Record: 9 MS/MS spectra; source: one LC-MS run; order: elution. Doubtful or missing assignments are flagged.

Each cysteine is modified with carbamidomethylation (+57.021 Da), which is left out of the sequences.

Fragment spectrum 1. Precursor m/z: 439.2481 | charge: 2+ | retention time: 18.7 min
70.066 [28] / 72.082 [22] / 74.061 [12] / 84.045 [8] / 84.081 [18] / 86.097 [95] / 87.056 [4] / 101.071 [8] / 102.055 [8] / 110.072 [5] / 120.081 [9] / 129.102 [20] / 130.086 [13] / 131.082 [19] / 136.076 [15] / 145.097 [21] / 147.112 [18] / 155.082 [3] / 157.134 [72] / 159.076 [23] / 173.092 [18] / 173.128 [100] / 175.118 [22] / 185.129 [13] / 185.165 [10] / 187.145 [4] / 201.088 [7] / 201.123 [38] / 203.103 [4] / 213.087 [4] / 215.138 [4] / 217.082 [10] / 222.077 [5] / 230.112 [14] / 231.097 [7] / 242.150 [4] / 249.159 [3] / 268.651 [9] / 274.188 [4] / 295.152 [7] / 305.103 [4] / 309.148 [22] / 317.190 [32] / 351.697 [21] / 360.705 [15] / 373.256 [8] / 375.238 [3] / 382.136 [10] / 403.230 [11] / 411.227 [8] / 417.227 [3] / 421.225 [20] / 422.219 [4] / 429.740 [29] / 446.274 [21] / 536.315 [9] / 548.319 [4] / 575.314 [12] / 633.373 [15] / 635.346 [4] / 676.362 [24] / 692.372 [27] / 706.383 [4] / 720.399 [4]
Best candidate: SLTEGTIR picked at isotope +1
How sure: possible, 45%
Marked peaks:
a2 173.128
imm L/I 86.097
b2 201.123
p-H2O++ 429.740
y6 676.362
y1 175.118
y4 446.274
y5 575.314
imm T 74.061
imm E 102.055
imm E-H2O 84.045

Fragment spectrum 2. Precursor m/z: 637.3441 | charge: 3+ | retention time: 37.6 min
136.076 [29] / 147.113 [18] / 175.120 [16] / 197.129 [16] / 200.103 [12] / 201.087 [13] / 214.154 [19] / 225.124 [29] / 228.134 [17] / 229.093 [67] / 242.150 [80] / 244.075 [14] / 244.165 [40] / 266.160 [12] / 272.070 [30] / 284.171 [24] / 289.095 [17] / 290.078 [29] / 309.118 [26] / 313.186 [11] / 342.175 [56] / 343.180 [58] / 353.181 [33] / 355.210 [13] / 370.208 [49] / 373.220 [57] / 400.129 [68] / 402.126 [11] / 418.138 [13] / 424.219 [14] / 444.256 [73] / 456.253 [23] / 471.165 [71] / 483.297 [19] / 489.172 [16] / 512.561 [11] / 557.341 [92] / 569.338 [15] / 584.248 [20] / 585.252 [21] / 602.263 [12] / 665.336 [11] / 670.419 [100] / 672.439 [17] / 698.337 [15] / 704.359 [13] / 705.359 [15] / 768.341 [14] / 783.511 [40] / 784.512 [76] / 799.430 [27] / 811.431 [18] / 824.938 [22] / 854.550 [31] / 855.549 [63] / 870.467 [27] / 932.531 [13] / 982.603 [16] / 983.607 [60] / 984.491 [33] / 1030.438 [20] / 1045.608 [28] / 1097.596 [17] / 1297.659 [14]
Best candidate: IQQLQAELNAETLTAHK picked at isotope +2
How sure: confident, 98%
PTMs: none
Backbone bonds with an ion: 11 of 16
Stretches of unproven order: I1-Q2, Q5-E7, L8-N9, E11-T12
Marked peaks:
b2 242.150
b3 370.208
b3-NH3 353.181
b2-NH3 225.124
y7 799.430
y8 870.467
y2 284.171
y4 456.253
y15-H2O++ 824.938
b4 483.297
a2 214.154
y1 147.113
b7 811.431
y10 1097.596
y5 569.338
y3 355.210
y13-H2O++ 704.359
y2-H2O 266.160
int. LQA 313.186

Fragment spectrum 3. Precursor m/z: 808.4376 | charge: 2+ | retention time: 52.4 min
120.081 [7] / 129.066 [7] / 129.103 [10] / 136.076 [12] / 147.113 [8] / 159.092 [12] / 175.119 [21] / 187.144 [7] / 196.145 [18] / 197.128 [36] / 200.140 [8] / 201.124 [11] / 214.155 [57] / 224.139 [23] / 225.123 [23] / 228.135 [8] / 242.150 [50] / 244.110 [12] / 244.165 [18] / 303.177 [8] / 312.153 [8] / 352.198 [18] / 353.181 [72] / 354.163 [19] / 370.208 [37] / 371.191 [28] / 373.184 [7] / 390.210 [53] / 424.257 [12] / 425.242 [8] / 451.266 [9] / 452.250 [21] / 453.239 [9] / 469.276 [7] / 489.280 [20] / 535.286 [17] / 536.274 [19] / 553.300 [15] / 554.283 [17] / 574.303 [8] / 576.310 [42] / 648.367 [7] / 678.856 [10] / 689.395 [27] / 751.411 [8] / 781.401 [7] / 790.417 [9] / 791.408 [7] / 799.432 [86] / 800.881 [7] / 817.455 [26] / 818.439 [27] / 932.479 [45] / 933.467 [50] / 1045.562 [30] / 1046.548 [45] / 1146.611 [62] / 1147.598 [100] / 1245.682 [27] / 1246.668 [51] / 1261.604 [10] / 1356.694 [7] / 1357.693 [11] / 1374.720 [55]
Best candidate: QLQVTLDQ[Deamidated]LSVSQR
How sure: likely, 75%
Marked peaks:
y10 1147.598
p-H2O++ 799.432
b3-NH3 353.181
a2 214.155
y12 1374.720
y3 390.210
y11 1246.668
b2 242.150
y8 933.467
y9 1046.548
y5 576.310
b3 370.208
y7 818.439
y6 689.395
b2-H2O 224.139
b2-NH3 225.123
b4-NH3 452.250
y1 175.119
y4 489.280
b3-H2O 352.198
b5-NH3 553.300
int. VT 201.124
y12-NH3 1357.693
y12-H2O++ 678.856
b4-H2O 451.266
int. QV-CO 200.140
int. QV 228.135
y10++ 574.303
y2 303.177
b4 469.276
y3-NH3 373.184
b7-NH3 781.401

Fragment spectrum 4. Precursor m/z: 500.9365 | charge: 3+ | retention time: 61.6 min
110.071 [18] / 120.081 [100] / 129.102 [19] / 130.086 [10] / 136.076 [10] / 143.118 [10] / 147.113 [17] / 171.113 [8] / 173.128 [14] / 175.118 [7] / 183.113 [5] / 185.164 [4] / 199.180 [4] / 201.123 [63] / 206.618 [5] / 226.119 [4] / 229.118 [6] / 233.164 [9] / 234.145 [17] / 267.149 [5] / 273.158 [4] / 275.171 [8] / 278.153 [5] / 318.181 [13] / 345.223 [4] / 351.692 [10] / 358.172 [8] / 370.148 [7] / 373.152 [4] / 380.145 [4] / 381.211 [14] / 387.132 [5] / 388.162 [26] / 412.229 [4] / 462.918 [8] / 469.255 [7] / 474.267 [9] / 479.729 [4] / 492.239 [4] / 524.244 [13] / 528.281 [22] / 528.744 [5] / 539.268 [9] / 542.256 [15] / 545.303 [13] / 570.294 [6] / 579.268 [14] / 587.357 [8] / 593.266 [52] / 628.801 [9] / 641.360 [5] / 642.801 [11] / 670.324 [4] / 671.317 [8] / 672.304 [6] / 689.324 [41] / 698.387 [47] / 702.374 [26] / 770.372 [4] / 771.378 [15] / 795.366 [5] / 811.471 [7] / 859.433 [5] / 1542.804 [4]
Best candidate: KNDPSFIGIFFSK picked at isotope +1
How sure: confident, 99%
PTMs: none
Backbone bonds with an ion: 9 of 12
Stretches of unproven order: K1-D3, P4-S5
Marked peaks:
imm F 120.081
y6 698.387
b6 689.324
y4 528.281
y1-H2O 129.102
y2 234.145
y1 147.113
b5 542.256
y3 381.211
b5-H2O 524.244
int. FIG 318.181
y1-NH3 130.086
int. IG-CO 143.118
b3 358.172
int. IG 171.113
b6-H2O 671.317
y7 811.471
b6-NH3 672.304
y5 641.360
b8 859.433
b2-NH3 226.119

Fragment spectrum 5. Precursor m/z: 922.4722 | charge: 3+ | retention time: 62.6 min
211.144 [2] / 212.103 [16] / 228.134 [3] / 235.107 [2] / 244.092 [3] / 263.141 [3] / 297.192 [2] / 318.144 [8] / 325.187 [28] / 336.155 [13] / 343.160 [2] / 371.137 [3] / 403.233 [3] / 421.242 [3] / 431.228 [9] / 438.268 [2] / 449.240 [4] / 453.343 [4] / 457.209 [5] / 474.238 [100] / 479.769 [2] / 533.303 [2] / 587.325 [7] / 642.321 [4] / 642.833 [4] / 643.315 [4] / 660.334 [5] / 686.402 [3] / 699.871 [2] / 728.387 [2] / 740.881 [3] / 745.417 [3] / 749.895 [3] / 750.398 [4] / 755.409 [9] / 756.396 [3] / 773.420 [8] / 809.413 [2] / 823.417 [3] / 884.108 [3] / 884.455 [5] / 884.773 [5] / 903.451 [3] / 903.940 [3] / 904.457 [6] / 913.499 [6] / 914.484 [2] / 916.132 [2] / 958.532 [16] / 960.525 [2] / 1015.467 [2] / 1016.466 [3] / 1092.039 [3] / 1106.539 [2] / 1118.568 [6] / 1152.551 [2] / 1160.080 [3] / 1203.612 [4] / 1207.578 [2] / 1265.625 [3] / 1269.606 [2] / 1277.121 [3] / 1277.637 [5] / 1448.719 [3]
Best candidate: LPFSHNDRLGFLTFCPTNLGTTVR picked at isotope +2
How sure: probable, 85%
PTMs: only the fixed ones
Backbone bonds with an ion: 9 of 23
Stretches of unproven order: H5-F11, L12-T13, P16-L19, G20-R24
Marked peaks:
y9 958.532
y10 1118.568
b11++ 642.833
y21++ 1203.612
b13++ M+1 750.398
b13++ 749.895
b15++ 903.451
y11 1265.625
y20++ 1160.080
y23+++ 884.108
b14++ 823.417
b13-H2O++ 740.881
y22++ 1277.121
p-NH3+++ 916.132
b2 211.144
y9++ 479.769
y5 533.303

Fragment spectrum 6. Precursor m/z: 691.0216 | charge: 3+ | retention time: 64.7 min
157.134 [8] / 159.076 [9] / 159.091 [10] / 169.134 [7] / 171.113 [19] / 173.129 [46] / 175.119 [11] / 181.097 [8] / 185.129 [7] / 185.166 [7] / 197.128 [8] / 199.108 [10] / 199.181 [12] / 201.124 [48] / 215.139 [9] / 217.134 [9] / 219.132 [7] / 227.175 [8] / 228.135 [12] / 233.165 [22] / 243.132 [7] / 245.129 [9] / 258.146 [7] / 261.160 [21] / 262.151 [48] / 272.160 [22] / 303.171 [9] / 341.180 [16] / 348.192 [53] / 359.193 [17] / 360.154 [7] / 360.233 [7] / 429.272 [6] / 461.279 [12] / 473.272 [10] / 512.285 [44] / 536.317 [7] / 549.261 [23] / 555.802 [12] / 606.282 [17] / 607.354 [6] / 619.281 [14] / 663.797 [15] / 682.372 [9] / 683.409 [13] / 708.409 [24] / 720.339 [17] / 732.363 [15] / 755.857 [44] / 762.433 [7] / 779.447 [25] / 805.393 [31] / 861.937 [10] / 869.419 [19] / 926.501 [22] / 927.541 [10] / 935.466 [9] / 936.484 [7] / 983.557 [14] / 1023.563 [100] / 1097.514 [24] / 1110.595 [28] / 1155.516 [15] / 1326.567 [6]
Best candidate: SLFLVALDNPMHIQNDSR picked at isotope +1
How sure: confident, 99%
PTMs: none
Backbone bonds with an ion: 13 of 17
Stretches of unproven order: S1-L2, P10-M11, Q14-D16
Marked peaks:
b3 348.192
b2 201.124
y2 262.151
a2 173.129
y13++ 755.857
y14++ 805.393
y9 1097.514
y9++ 549.261
int. LF-CO 233.165
int. LF 261.160
y7 869.419
int. VA 171.113
y12++ 720.339
y10++ 606.282
y6 732.363
y11++ 663.797
y5 619.281
b4 461.279
y1 175.119
y15++ 861.937
y16++ 935.466
int. AL-CO 157.134
int. AL 185.129
y3-NH3 360.154

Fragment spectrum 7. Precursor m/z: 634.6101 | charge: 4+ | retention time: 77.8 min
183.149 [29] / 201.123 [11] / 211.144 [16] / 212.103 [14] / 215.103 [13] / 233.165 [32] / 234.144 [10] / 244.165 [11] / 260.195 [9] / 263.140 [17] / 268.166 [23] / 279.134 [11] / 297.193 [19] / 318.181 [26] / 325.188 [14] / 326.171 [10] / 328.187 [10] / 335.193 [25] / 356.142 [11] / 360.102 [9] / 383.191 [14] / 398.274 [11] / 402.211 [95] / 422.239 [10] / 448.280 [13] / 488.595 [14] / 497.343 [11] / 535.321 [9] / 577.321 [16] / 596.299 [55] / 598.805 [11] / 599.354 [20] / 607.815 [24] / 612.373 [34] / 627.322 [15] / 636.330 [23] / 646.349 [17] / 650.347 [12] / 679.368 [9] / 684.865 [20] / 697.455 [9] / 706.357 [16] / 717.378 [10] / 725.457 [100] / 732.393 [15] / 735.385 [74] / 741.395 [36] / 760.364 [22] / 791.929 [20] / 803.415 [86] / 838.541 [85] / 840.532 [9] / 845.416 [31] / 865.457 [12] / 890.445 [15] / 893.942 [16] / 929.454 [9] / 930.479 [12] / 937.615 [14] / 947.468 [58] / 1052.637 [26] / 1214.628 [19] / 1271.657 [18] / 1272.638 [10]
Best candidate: KLGVVDLLVDPLGPGLGSPEEITSK picked at isotope +2
How sure: confident, 99%
PTMs: none
Backbone bonds with an ion: 17 of 24
Stretches of unproven order: K1-V4, P11-L12, P14-L16, S24-K25
Marked peaks:
b7 725.457
y7++ 402.211
y7 803.415
b8 838.541
y9 947.468
y15++ 741.395
b6 612.373
int. PL-CO 183.149
b10 1052.637
y3 335.193
y12++ 607.815
y13++ 636.330
int. PLG 268.166
y12 1214.628
y13 1271.657
y5 577.321
y6 706.357
int. PL 211.144
y8 890.445
y15-H2O++ 732.393
y13-H2O++ 627.322
int. DPLG 383.191
b9 937.615
int. LGPG 325.188
int. GPG 212.103
y4 448.280
int. VD 215.103
b5 497.343
b4 398.274
y12-H2O++ 598.805
y2 234.144
int. DPL 326.171
int. VDL 328.187
int. PLGPG 422.239
int. PLGPGL 535.321
y9-H2O 929.454

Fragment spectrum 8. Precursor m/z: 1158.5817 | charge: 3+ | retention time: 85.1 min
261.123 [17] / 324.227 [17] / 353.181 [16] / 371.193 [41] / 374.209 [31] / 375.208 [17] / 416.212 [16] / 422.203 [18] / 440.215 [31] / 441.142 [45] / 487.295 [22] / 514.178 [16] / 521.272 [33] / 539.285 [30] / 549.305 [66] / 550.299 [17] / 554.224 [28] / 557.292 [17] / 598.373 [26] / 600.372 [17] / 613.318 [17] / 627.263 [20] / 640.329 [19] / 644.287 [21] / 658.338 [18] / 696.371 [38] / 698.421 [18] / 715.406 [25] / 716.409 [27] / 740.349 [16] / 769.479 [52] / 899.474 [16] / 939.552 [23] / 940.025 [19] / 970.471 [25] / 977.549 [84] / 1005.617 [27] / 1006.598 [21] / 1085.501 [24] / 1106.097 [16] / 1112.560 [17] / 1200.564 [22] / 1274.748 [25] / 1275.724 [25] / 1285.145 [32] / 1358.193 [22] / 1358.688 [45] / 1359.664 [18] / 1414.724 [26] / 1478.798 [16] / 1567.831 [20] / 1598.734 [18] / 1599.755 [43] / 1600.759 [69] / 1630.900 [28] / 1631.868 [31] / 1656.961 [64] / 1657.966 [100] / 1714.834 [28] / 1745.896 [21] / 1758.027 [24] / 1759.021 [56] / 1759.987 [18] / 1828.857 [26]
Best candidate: AESENLLFDETNIHIDPSLN[Deamidated]ELPAIFPSAFK picked at isotope +1
How sure: unlikely, 20%
Close rivals: AESENLLFDETNIHIDPSLNELPAIFPSAFK picked at isotope +2 (unlikely, 20%); AESENLLFDETN[Deamidated]IHIDPSLNELPAIFPSAFK picked at isotope +1 (unlikely, 15%)
Either deamidation, or the instrument picked a heavier isotope.
Marked peaks under the best match:
y9 977.549
y5 549.305
y24++ 1358.688
y6 696.371
y23++ 1285.145
y15 1631.868
b6 644.287
b6-NH3 627.263
b5-NH3 514.178
b7-NH3 740.349

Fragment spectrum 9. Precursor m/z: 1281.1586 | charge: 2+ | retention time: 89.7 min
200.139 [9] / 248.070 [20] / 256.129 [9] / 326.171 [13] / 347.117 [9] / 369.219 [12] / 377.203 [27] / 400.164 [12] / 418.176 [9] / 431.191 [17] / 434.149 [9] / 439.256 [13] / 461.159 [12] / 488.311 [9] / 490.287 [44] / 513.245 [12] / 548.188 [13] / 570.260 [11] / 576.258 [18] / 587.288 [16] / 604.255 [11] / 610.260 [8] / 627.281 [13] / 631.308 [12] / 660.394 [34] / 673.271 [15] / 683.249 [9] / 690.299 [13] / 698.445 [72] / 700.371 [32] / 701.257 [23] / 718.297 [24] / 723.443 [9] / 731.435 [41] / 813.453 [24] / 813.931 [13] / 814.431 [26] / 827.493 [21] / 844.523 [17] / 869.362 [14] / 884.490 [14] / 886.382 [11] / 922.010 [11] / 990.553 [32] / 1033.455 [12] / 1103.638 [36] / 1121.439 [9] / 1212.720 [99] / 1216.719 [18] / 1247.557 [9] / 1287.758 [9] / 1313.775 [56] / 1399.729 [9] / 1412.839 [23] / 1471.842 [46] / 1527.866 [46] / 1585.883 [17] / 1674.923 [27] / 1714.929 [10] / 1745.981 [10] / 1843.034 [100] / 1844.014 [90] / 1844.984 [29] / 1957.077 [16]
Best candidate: GISCWNPAFDVTPASLIAGIITEK picked at isotope +1
How sure: confident, 99%
PTMs: only the fixed ones
Backbone bonds with an ion: 14 of 23
Stretches of unproven order: G1-C4, P13-L16, G19-I20, T22-K24
Marked peaks:
y18 1843.034
y12 1212.720
y13 1313.775
y15 1527.866
y4 490.287
y7 731.435
y6 660.394
y3 377.203
y16 1674.923
b6 718.297
y14 1412.839
y8-NH3 827.493
int. SC 248.070
a5 576.258
y8 844.523
int. PAFD 431.191
y19 1957.077
b8-NH3 869.362
a6 690.299
b4-H2O 400.164
b9 1033.455
int. PAFDVT 631.308
int. CWN 461.159
y18++ 922.010
b5 604.255
b8 886.382
y17 1745.981
int. PAS 256.129
int. CW 347.117
int. SCW 434.149
b4 418.176
b11 1247.557

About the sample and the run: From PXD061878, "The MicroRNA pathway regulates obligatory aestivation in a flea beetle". Source organism: Psylliodes chrysocephalus. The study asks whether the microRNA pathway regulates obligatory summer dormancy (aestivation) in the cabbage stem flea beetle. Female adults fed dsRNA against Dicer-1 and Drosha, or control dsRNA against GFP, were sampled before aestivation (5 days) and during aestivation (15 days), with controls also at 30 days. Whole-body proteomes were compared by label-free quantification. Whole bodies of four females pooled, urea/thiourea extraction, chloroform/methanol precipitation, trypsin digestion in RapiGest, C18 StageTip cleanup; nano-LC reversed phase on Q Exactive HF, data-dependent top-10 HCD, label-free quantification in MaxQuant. Sample conditions: material: whole body, adult females (pool of 4). Enzymatic digestion was performed using trypsin. Precursor fragmentation: HCD.